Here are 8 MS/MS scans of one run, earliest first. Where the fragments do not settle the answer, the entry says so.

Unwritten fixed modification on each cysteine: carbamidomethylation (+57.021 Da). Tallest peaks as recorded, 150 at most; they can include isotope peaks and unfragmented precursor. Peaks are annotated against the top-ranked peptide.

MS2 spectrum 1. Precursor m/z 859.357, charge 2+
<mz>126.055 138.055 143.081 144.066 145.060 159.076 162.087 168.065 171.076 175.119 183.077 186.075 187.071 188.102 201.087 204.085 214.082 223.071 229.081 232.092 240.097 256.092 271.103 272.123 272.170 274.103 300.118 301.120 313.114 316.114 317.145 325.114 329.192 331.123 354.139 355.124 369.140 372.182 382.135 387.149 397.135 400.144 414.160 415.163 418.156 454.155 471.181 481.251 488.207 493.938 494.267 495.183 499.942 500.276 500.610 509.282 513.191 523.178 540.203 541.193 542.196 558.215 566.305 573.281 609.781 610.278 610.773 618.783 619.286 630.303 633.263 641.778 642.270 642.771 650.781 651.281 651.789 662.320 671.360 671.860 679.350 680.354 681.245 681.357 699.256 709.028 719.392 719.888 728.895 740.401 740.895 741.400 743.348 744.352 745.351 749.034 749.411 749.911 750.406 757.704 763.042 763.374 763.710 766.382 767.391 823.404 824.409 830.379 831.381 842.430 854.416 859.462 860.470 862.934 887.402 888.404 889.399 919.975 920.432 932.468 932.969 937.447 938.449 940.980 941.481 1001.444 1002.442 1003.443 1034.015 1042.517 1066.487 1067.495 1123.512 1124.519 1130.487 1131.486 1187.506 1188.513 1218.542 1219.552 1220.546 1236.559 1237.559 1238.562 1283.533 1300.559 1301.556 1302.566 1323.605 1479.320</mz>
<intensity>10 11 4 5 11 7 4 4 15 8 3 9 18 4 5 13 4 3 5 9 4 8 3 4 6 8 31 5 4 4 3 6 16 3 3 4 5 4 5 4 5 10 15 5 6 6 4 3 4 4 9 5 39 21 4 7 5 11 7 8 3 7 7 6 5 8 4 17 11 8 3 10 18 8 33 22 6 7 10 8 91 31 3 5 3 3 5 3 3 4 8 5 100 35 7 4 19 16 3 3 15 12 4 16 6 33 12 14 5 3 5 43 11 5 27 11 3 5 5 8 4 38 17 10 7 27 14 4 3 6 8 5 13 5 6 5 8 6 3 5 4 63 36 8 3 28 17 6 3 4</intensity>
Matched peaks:
* 175.119 = y1
* 272.170 = y2
* 329.192 = y3
* 573.281 = y5
* 630.303 = y6
* 743.348 = y7
* 830.379 = y8
* 887.402 = y9
* 1001.444 = y10
* 1130.487 = y11
* 1187.506 = y12
* 1300.559 = y13
* 650.781 = y13^2
* 187.071 = b2
* 274.103 = b3
* 331.123 = b4
* 418.156 = b5
* 509.282 = y5-CH4SO
* 566.305 = y6-CH4SO
* 679.350 = y7-CH4SO
* 766.382 = y8-CH4SO
* 823.404 = y9-CH4SO
* 937.447 = y10-CH4SO
* 1066.487 = y11-CH4SO
* 1123.512 = y12-CH4SO
* 1236.559 = y13-CH4SO
* 1283.533 = y13-NH3
* 618.783 = y13-CH4SO^2
* 641.778 = y13-H2O^2
* 642.270 = y13-NH3^2
* 256.092 = b3-H2O
* 313.114 = b4-H2O
* 400.144 = b5-H2O
* 513.191 = b6-H2O
* 699.256 = b8-H2O
* 159.076 = a2
* 214.082 = int SGS-H2O
* 232.092 = int SGS
* 300.118 = int P[Oxidation]GE
* 387.149 = int SP[Oxidation]GE
* 414.160 = int P[Oxidation]GEN
* 415.163 = int P[Oxidation]GPM[Oxidation]
* 471.181 = int P[Oxidation]GENG
* 558.215 = int P[Oxidation]GENGS
* 301.120 = int P[Oxidation]GE isotope
* 619.286 = y13-CH4SO^2 isotope
* 642.771 = y13-NH3^2 isotope
* 651.281 = y13^2 isotope
* 680.354 = y7-CH4SO isotope
* 681.357 = y7-CH4SO 2nd isotope
* 744.352 = y7 isotope
* 745.351 = y7 2nd isotope
* 767.391 = y8-CH4SO isotope
* 824.409 = y9-CH4SO isotope
* 831.381 = y8 isotope
* 888.404 = y9 isotope
* 889.399 = y9 2nd isotope
* 938.449 = y10-CH4SO isotope
* 1002.442 = y10 isotope
* 1003.443 = y10 2nd isotope
* 1067.495 = y11-CH4SO isotope
* 1124.519 = y12-CH4SO isotope
* 1131.486 = y11 isotope
* 1188.513 = y12 isotope
* 1237.559 = y13-CH4SO isotope
* 1238.562 = y13-CH4SO 2nd isotope
* 1301.556 = y13 isotope
* 1302.566 = y13 2nd isotope
Match: GESGSP[Oxidation]GENGSP[Oxidation]GPM[Oxidation]GPR, 0.55 or GESGSP[Oxidation]GENGSP[Oxidation]GP[Oxidation]MGPR, 0.30
These differ only in where the modification sits.
Taxon: Homo sapiens

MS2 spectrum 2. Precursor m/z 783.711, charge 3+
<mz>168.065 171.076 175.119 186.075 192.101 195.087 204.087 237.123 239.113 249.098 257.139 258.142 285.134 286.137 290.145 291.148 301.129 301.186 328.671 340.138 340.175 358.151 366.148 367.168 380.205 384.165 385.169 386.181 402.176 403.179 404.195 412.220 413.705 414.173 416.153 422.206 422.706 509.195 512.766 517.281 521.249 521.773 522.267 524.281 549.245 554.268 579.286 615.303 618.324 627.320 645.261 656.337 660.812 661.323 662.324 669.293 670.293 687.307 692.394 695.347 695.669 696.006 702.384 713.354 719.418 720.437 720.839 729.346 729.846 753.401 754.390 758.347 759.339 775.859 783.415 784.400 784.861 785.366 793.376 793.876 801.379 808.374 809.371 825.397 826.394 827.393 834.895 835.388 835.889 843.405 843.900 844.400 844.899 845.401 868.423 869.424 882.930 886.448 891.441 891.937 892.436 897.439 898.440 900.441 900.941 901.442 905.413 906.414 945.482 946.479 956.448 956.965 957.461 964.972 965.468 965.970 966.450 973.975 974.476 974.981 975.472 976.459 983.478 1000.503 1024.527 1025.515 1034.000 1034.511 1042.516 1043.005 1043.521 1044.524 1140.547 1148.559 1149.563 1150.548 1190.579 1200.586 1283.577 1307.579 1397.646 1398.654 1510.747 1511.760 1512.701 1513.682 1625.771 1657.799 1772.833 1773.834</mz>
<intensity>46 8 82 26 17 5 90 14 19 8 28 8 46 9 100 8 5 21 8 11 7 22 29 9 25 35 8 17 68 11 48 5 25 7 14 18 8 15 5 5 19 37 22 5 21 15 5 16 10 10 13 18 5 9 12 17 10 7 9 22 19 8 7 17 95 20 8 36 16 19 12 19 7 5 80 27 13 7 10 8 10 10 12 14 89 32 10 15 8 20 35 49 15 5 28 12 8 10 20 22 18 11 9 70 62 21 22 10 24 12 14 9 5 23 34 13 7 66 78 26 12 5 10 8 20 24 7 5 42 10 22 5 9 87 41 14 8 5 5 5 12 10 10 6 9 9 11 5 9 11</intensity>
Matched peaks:
* 175.119 = y1
* 290.145 = y2
* 843.405 = y7
* 422.206 = y7^2
* 521.773 = y9^2
* 579.286 = y10^2
* 660.812 = y11^2
* 729.346 = y12^2
* 793.376 = y13^2
* 843.900 = y14^2
* 900.441 = y15^2
* 973.975 = y16^2
* 402.176 = b3
* 549.245 = b4
* 662.324 = b5
* 891.441 = b7
* 825.397 = y7-H2O
* 1024.527 = y9-H2O
* 1025.515 = y9-NH3
* 512.766 = y9-H2O^2
* 1140.547 = y10-NH3
* 720.839 = y12-NH3^2
* 834.895 = y14-H2O^2
* 835.388 = y14-NH3^2
* 964.972 = y16-H2O^2
* 965.468 = y16-NH3^2
* 1034.000 = y17-NH3^2
* 384.165 = b3-H2O
* 237.123 = a2
* 521.249 = a4
* 239.113 = int TH
* 257.139 = int HF-CO
* 285.134 = int HF
* 301.129 = int HY
* 386.181 = int THF
* 412.220 = int DAKP
* 416.153 = int HYD
* 554.268 = int PQGRD
* 669.293 = int PQGRDD
* 258.142 = int HF-CO isotope
* 286.137 = int HF isotope
* 291.148 = y2 isotope
* 385.169 = b3-H2O isotope
* 403.179 = b3 isotope
* 422.706 = y7^2 isotope
* 670.293 = int PQGRDD isotope
* 729.846 = y12^2 isotope
* 793.876 = y13^2 isotope
* 826.394 = y7-H2O isotope
* 827.393 = y7-H2O 2nd isotope
* 835.889 = y14-NH3^2 isotope
* 844.400 = y14^2 isotope
* 844.899 = y14^2 2nd isotope
* 845.401 = y14^2 3rd isotope
* 900.941 = y15^2 isotope
* 901.442 = y15^2 2nd isotope
* 965.970 = y16-NH3^2 isotope
* 974.476 = y16^2 isotope
* 974.981 = y16^2 2nd isotope
Match: YTHFLTQHYDAKPQGRDDR isolated at M+1, 0.99
Formula: C103H150N32O32 | Bonds covered: 11 of 18 | Taxon: Homo sapiens

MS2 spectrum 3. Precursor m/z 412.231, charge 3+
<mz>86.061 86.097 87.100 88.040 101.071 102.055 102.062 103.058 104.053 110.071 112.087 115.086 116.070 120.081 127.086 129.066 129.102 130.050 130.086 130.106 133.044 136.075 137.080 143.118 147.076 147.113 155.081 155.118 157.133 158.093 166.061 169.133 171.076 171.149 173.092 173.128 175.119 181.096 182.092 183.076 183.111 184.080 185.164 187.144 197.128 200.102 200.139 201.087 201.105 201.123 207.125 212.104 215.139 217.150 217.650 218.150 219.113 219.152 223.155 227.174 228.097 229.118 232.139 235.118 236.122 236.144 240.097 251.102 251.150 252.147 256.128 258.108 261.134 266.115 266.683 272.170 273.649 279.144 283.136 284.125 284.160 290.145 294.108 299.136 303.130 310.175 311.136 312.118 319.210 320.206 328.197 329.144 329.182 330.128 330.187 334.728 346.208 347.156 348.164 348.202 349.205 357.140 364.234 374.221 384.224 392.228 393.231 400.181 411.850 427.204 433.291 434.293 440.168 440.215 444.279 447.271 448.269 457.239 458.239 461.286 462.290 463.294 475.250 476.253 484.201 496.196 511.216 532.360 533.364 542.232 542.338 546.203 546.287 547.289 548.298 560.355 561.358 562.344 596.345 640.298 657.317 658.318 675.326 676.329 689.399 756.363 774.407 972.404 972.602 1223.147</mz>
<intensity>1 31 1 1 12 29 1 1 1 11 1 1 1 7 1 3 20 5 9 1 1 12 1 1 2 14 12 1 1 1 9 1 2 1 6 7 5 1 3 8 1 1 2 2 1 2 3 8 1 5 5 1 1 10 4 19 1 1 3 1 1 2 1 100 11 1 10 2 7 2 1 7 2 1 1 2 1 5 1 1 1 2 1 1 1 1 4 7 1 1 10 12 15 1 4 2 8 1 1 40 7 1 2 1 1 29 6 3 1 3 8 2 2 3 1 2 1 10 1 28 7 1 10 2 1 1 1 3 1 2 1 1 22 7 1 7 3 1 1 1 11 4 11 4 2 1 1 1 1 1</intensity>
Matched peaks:
* 147.113 = y1
* 218.150 = y2
* 346.208 = y3
* 475.250 = y4
* 546.287 = y5
* 273.649 = y5^2
* 675.326 = y6
* 235.118 = b2
* 348.202 = b3
* 461.286 = b4
* 560.355 = b5
* 689.399 = b6
* 129.102 = y1-H2O
* 130.086 = y1-NH3
* 200.139 = y2-H2O
* 201.123 = y2-NH3
* 328.197 = y3-H2O
* 329.182 = y3-NH3
* 457.239 = y4-H2O
* 657.317 = y6-H2O
* 207.125 = a2
* 320.206 = a3
* 433.291 = a4
* 532.360 = a5
* 173.092 = int EA-CO
* 183.076 = int EA-H2O
* 200.102 = int QA
* 201.087 = int EA
* 223.155 = int HL-CO
* 227.174 = int LL
* 229.118 = int VE
* 240.097 = int EQ-H2O
* 251.150 = int HL
* 258.108 = int EQ
* 311.136 = int AEQ-H2O
* 312.118 = int EAE-H2O
* 329.144 = int AEQ
* 330.128 = int EAE
* 364.234 = int HLL
* 400.181 = int AEQA
* 86.097 = imm. L/I
* 101.071 = imm. Q
* 102.055 = imm. E
* 110.071 = imm. H
* 87.100 = imm. L/I isotope
* 103.058 = imm. E isotope
* 130.106 = y1-H2O isotope
* 184.080 = int EA-H2O isotope
* 201.105 = int QA isotope
* 219.152 = y2 isotope
* 236.122 = b2 isotope
* 330.187 = y3-NH3 isotope
* 349.205 = b3 isotope
* 434.293 = a4 isotope
* 458.239 = y4-H2O isotope
* 462.290 = b4 isotope
* 463.294 = b4 2nd isotope
* 476.253 = y4 isotope
* 533.364 = a5 isotope
* 547.289 = y5 isotope
* 561.358 = b5 isotope
* 658.318 = y6-H2O isotope
* 676.329 = y6 isotope
Match: PHLLVEAEQAK, 0.99
Formula: C55H91N15O17 | Bonds covered: 9 of 10 | Taxon: Homo sapiens

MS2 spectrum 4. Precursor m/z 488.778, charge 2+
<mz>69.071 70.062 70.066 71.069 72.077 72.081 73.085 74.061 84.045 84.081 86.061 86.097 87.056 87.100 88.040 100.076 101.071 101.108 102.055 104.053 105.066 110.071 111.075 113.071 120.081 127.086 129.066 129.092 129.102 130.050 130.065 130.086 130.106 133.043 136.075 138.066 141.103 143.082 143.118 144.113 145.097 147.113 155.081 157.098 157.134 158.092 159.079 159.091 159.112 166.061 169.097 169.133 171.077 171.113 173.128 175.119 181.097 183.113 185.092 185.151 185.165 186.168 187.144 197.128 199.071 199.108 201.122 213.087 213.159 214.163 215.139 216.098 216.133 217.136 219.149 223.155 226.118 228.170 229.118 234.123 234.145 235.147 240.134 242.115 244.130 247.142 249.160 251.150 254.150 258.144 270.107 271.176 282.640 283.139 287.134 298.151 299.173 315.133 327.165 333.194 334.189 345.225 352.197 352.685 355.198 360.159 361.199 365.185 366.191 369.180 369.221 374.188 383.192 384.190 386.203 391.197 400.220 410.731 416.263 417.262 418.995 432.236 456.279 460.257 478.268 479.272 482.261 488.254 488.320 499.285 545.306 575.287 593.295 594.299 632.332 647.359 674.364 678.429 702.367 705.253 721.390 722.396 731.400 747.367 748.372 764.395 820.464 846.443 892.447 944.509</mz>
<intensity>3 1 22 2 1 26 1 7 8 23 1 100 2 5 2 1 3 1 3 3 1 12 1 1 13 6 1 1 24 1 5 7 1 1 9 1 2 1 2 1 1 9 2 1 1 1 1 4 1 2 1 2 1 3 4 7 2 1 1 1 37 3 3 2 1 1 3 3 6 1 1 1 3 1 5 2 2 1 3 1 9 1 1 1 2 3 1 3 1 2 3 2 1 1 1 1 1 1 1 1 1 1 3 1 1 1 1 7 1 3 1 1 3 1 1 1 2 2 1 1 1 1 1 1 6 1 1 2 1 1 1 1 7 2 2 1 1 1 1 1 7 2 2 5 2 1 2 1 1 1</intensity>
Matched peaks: none made
Match: unassigned

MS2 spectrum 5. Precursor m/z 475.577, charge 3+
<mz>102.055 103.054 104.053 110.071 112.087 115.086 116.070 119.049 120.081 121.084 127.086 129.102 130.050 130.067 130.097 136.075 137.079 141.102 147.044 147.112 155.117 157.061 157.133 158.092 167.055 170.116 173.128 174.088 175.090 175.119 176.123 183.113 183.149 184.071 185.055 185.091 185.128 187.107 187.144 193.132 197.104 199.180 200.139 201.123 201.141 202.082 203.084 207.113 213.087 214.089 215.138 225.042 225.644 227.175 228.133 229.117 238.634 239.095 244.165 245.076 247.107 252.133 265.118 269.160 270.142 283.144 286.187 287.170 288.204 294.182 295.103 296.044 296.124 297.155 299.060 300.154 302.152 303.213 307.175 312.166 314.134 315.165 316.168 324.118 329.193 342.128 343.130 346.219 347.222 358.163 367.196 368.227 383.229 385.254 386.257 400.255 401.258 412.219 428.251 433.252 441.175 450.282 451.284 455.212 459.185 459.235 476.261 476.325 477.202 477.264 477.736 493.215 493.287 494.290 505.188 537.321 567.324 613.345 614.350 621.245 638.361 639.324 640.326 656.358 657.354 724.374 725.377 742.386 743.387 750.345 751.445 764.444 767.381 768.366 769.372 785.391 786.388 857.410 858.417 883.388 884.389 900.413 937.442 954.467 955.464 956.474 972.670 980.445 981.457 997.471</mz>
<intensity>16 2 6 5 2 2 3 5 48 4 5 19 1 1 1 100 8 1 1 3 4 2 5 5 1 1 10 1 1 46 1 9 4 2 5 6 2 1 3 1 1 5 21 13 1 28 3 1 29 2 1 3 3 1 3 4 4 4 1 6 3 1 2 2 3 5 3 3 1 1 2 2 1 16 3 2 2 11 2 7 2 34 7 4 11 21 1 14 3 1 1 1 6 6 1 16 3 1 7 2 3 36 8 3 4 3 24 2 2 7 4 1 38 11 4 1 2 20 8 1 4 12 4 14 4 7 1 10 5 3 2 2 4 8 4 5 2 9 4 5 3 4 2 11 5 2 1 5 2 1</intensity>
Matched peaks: none made
Match: none found

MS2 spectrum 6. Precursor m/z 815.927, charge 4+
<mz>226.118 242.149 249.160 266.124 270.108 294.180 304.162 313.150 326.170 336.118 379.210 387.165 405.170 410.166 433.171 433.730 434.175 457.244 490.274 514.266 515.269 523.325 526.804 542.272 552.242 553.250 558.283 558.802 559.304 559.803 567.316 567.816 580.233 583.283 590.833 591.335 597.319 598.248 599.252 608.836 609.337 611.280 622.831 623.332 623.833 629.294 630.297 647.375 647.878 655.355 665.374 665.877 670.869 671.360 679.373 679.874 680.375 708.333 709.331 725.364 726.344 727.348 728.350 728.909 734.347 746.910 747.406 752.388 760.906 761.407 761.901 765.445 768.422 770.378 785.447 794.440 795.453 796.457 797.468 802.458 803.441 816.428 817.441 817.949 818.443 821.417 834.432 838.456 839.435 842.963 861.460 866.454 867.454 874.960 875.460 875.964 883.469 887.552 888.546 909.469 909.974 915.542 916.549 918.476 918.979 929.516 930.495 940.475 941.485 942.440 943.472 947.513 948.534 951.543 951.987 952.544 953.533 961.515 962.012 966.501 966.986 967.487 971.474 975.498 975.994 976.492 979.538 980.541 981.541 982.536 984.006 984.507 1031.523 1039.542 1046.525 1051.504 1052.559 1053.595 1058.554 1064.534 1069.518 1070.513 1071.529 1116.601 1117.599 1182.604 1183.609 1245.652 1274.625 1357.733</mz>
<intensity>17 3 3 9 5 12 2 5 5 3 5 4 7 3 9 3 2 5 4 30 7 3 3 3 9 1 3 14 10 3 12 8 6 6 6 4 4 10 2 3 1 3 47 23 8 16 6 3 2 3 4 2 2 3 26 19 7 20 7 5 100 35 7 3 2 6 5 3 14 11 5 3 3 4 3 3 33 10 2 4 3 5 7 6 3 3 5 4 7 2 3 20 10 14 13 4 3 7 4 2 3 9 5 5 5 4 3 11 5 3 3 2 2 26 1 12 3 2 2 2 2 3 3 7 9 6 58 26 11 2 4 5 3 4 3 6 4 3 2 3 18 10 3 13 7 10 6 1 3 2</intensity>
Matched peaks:
* 294.180 = y2
* 457.244 = y3
* 514.266 = y4
* 629.294 = y5
* 726.344 = y6
* 839.435 = y7
* 940.475 = y8
* 1069.518 = y9
* 1182.604 = y10
* 597.319 = b5
* 866.454 = b8
* 433.730 = b8^2
* 979.538 = b9
* 490.274 = b9^2
* 1116.601 = b10
* 558.802 = b10^2
* 622.831 = b11^2
* 1357.733 = b12
* 679.373 = b12^2
* 760.906 = b13^2
* 874.960 = b15^2
* 918.476 = b16^2
* 975.498 = b17^2
* 1039.542 = b18^2
* 1051.504 = y9-H2O
* 943.472 = y16-NH3^2
* 802.458 = b8-CH4SO
* 915.542 = b9-CH4SO
* 752.388 = b13-NH3^2
* 909.469 = b16-H2O^2
* 966.501 = b17-H2O^2
* 966.986 = b17-NH3^2
* 838.456 = a8
* 951.543 = a9
* 242.149 = int QL
* 266.124 = int HQ
* 270.108 = int PN[Deamidated]G
* 326.170 = int IPN[Deamidated]
* 336.118 = int N[Deamidated]GY
* 379.210 = int IHQ
* 433.171 = int PN[Deamidated]GY
* 542.272 = int HQLY
* 434.175 = int PN[Deamidated]GY isotope
* 515.269 = y4 isotope
* 559.304 = b10^2 isotope
* 559.803 = b10^2 2nd isotope
* 623.332 = b11^2 isotope
* 623.833 = b11^2 2nd isotope
* 630.297 = y5 isotope
* 679.874 = b12^2 isotope
* 680.375 = b12^2 2nd isotope
* 727.348 = y6 isotope
* 728.350 = y6 2nd isotope
* 761.407 = b13^2 isotope
* 867.454 = b8 isotope
* 875.460 = b15^2 isotope
* 875.964 = b15^2 2nd isotope
* 909.974 = b16-H2O^2 isotope
* 916.549 = b9-CH4SO isotope
* 918.979 = b16^2 isotope
* 941.485 = y8 isotope
* 952.544 = a9 isotope
* 967.487 = b17-NH3^2 isotope
* 975.994 = b17^2 isotope
* 976.492 = b17^2 2nd isotope
* 980.541 = b9 isotope
* 981.541 = b9 2nd isotope
* 982.536 = b9 3rd isotope
* 1070.513 = y9 isotope
* 1117.599 = b10 isotope
* 1183.609 = y10 isotope
Match: M[Oxidation]PPRVPTAIHQLYLDSNKIETIPN[Deamidated]GYFK isolated at M+1, 0.90
Formula: C149H231N37O43S | Bonds covered: 19 of 27 | Taxon: Homo sapiens

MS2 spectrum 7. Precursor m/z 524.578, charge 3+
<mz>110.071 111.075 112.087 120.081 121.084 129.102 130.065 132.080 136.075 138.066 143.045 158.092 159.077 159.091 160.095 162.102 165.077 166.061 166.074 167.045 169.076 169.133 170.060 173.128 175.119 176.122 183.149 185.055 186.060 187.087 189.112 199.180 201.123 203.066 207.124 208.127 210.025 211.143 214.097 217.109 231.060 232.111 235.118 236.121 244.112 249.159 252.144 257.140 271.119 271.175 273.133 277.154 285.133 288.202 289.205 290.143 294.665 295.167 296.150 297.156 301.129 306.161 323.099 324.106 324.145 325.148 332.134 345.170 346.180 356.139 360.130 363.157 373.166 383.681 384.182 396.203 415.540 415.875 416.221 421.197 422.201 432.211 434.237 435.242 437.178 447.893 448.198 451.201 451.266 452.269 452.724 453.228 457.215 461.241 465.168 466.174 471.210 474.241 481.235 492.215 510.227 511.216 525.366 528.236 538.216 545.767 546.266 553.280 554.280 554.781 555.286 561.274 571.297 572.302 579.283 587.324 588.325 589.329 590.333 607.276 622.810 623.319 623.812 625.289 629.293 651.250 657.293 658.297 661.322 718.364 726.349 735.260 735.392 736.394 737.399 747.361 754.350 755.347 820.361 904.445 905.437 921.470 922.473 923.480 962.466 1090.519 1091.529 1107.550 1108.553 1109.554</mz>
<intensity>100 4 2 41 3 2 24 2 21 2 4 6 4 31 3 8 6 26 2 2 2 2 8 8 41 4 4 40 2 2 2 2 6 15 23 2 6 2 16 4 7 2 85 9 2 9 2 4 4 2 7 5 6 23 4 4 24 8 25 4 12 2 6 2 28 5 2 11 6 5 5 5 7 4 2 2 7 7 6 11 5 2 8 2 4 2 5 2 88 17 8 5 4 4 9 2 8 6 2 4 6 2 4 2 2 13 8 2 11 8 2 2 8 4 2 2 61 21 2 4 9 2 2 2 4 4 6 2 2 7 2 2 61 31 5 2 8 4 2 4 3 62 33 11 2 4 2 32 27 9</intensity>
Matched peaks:
* 175.119 = y1
* 288.202 = y2
* 451.266 = y3
* 588.325 = y4
* 294.665 = y4^2
* 735.392 = y5
* 921.470 = y6
* 461.241 = y6^2
* 1107.550 = y7
* 554.280 = y7^2
* 622.810 = y8^2
* 415.540 = y8^3
* 447.893 = y9^3
* 231.060 = b2
* 465.168 = b4
* 651.250 = b5
* 158.092 = y1-NH3
* 271.175 = y2-NH3
* 434.237 = y3-NH3
* 571.297 = y4-NH3
* 718.364 = y5-NH3
* 904.445 = y6-NH3
* 452.724 = y6-NH3^2
* 1090.519 = y7-NH3
* 545.767 = y7-NH3^2
* 203.066 = a2
* 437.178 = a4
* 207.124 = int PH-CO
* 235.118 = int PH
* 249.159 = int YL-CO
* 257.140 = int FH-CO
* 273.133 = int HY-CO
* 277.154 = int YL
* 285.133 = int FH
* 296.150 = int HW-CO
* 301.129 = int HY
* 324.145 = int HW
* 345.170 = int WW-CO
* 373.166 = int WW
* 421.197 = int PHW
* 448.198 = int FHY
* 471.210 = int WFH
* 510.227 = int HWW
* 607.276 = int PHWW
* 657.293 = int HWWF
* 110.071 = imm. H
* 112.087 = imm. R-NH3
* 120.081 = imm. F
* 136.075 = imm. Y
* 159.091 = imm. W
* 111.075 = imm. H isotope
* 121.084 = imm. F isotope
* 160.095 = imm. W isotope
* 176.122 = y1 isotope
* 208.127 = int PH-CO isotope
* 236.121 = int PH isotope
* 289.205 = y2 isotope
* 295.167 = y4^2 isotope
* 297.156 = int HW-CO isotope
* 325.148 = int HW isotope
* 415.875 = y8^3 isotope
* 422.201 = int PHW isotope
* 435.242 = y3-NH3 isotope
* 452.269 = y3 isotope
* 453.228 = y6-NH3^2 isotope
* 466.174 = b4 isotope
* 546.266 = y7-NH3^2 isotope
* 554.781 = y7^2 isotope
* 555.286 = y7^2 2nd isotope
* 572.302 = y4-NH3 isotope
* 589.329 = y4 isotope
* 590.333 = y4 2nd isotope
* 658.297 = int HWWF isotope
* 736.394 = y5 isotope
* 737.399 = y5 2nd isotope
* 922.473 = y6 isotope
* 923.480 = y6 2nd isotope
* 1091.529 = y7-NH3 isotope
* 1108.553 = y7 isotope
* 1109.554 = y7 2nd isotope
Match: DDPHWWFHYLR, 0.99
Formula: C77H94N20O17 | Bonds covered: 9 of 10 | Taxon: Homo sapiens

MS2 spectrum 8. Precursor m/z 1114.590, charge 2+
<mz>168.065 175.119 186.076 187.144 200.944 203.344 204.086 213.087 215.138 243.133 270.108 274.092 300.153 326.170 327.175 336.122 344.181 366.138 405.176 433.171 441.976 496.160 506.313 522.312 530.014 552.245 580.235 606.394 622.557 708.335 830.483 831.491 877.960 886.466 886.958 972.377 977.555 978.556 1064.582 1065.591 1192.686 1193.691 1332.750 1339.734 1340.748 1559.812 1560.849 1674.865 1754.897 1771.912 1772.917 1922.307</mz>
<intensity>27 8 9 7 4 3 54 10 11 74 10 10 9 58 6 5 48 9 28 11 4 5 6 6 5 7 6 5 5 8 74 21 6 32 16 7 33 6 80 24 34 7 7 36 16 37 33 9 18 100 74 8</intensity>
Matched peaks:
* 175.119 = y1
* 506.313 = y4
* 830.483 = y7
* 977.555 = y8
* 1064.582 = y9
* 1192.686 = y10
* 1339.734 = y11
* 1559.812 = y13
* 1674.865 = y14
* 1771.912 = y15
* 886.466 = y15^2
* 243.133 = b2
* 344.181 = b3
* 1754.897 = y15-NH3
* 877.960 = y15-NH3^2
* 326.170 = b3-H2O
* 215.138 = a2
* 213.087 = int PN[Deamidated]
* 270.108 = int PN[Deamidated]G
* 433.171 = int PN[Deamidated]GY
* 580.235 = int PN[Deamidated]GYF
* 708.335 = int PN[Deamidated]GYFK
* 327.175 = b3-H2O isotope
* 831.491 = y7 isotope
* 978.556 = y8 isotope
* 1065.591 = y9 isotope
* 1193.691 = y10 isotope
* 1340.748 = y11 isotope
* 1772.917 = y15 isotope
Match: IETIPN[Deamidated]GYFKSFPNLAFIR, 0.90
Formula: C107H158N24O28 | Bonds covered: 12 of 18 | Taxon: Homo sapiens

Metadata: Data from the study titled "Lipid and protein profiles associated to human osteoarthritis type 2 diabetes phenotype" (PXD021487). Species: Homo sapiens. Human articular cartilage from osteoarthritis patients with or without type 2 diabetes was profiled to find protein (and lipid) differences linked to the metabolic osteoarthritis/diabetes phenotype. The proteomic part uses label-free shotgun LC-MS/MS of cartilage digests. Experimental condition: material: cartilage tissue; clinical group: osteoarthritis; extract: tryptic peptide digest. Peptides were produced with trypsin as the protease. Recorded with HCD fragmentation (instrument: Q Exactive).